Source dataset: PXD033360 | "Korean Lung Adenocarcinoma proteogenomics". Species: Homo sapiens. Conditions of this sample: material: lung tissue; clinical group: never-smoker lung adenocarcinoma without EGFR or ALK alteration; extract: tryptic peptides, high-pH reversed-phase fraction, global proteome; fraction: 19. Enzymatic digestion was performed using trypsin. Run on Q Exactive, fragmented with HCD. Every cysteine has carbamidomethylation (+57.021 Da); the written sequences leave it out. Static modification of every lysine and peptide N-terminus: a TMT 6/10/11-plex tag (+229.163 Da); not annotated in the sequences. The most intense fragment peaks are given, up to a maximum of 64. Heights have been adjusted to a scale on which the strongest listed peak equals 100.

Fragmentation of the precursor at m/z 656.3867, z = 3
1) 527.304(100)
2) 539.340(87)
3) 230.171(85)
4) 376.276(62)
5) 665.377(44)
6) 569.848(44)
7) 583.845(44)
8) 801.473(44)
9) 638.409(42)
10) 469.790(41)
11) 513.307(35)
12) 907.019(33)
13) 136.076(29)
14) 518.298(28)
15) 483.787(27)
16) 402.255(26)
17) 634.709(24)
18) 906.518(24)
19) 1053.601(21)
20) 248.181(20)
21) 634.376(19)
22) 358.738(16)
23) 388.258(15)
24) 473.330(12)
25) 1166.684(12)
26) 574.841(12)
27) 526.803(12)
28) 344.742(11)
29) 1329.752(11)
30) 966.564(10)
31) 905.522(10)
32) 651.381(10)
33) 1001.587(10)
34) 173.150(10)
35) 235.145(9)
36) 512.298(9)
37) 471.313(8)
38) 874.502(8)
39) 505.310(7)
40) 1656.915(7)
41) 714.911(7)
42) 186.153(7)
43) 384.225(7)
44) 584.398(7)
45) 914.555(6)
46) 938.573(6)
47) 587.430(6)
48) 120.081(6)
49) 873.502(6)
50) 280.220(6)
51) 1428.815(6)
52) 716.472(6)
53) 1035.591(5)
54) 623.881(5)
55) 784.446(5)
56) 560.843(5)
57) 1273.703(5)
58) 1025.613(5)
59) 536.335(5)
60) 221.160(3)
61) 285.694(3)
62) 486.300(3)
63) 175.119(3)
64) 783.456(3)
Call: KESYSIYVYK
Assignment confidence: 0.99
Calculated mass: 1966.1384 Da
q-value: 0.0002
Neutral mass: 1966.138 Da
Peak identities: y1+ = 376.276, y2+ = 539.340, y3+ = 638.409, y4+ = 801.473, y5+ = 914.555, y6+ = 1001.587, b1+ = 587.430, b2+ = 716.472, b2++ = 358.738, b3++ = 402.255, b4+ = 966.564, b4++ = 483.787, b5+ = 1053.601, b5++ = 527.304, b6+ = 1166.684, b6++ = 583.845, b7+ = 1329.752, b7++ = 665.377, b8+ = 1428.815, b8++ = 714.911, y4-NH3+ = 784.446, b5-H2O+ = 1035.591, b5-H2O++ = 518.298, b6-H2O++ = 574.841, a4+ = 938.573, Y immonium = 136.076, tag ion = 230.171